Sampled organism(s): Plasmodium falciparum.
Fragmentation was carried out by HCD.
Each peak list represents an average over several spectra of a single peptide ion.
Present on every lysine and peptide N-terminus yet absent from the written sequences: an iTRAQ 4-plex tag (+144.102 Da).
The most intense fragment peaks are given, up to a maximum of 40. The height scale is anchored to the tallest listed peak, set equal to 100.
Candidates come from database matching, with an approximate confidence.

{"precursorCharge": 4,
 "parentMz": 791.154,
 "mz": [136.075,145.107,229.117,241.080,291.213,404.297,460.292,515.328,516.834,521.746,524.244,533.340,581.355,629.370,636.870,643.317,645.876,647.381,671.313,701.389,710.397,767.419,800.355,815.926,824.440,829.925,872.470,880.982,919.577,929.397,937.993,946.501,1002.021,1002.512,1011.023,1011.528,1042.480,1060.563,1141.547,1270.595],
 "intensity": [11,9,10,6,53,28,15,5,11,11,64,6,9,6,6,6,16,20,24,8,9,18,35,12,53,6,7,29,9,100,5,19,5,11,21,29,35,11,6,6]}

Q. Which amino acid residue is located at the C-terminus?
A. Residue: lysine (K).

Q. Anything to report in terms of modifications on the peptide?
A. Modifications to report: none.

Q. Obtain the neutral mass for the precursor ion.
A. 3160.587 Da, where the mass equals 4 times (m/z − 1.00728).

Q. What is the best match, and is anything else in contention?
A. TYDFEEIVEMLNNEEEIKNEIK - 0.99

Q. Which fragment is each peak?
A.
Y immonium	136.075
cleaved tag	145.107
internal-VE	229.117
y1	291.213
y2	404.297
y5(2+)	460.292
y3-18	515.328
y6(2+)	516.834
b3	524.244
y3	533.340
y7(2+)	581.355
y4-18	629.370
y8-18(2+)	636.870
a4	643.317
y8(2+)	645.876
y4	647.381
b4	671.313
y9-18(2+)	701.389
y9(2+)	710.397
y10(2+)	767.419
b5	800.355
y11-17(2+)	815.926
y11(2+)	824.440
y12-17(2+)	872.470
y12(2+)	880.982
y5	919.577
b6	929.397
y13-17(2+)	937.993
y13(2+)	946.501
y14-18(2+)	1002.021
y14-17(2+)	1002.512
y14(2+)	1011.023
y14(2+) iso1	1011.528
b7	1042.480
y15(2+)	1060.563
b8	1141.547
b9	1270.595

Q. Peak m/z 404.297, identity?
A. Peak at m/z 404.297, assigned y2: the last 2 residues (IK), charge 1+.

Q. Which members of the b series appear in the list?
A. b3, b4, b5, b6, b7, b8 and b9.

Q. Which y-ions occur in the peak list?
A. y1, y2, y3, y4, y5, y6, y7, y8, y9, y10, y11, y12, y13, y14 and y15.